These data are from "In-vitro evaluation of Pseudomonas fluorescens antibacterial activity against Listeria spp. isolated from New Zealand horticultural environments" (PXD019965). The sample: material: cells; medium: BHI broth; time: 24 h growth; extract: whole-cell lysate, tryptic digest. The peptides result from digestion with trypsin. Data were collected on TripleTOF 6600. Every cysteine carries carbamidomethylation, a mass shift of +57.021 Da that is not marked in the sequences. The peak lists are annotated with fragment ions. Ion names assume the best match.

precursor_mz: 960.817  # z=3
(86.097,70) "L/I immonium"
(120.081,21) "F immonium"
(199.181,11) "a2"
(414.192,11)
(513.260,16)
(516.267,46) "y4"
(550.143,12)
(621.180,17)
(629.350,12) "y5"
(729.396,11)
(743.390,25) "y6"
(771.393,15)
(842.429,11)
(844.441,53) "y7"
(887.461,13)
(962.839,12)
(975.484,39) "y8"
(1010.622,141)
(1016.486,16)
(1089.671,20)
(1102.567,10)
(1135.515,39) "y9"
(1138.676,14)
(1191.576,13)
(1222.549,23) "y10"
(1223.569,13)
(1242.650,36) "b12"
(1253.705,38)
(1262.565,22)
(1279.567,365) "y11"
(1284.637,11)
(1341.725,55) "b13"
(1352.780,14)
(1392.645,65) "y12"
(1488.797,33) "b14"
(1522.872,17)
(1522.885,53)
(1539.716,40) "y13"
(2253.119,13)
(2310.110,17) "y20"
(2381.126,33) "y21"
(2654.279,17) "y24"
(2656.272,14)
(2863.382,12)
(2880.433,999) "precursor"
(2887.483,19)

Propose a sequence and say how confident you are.
LLSSVAGEKIDEVFIGSCMTNIGHFR
Assignment confidence: secure

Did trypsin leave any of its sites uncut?
1, after K9.

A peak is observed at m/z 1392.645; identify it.
m/z 1392.645 is assigned as y12, that is, the last 12 residues (IGSCMTNIGHFR), charge 1+.

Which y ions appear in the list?
y4, y5, y6, y7, y8, y9, y10, y11, y12, y13, y20, y21 and y24.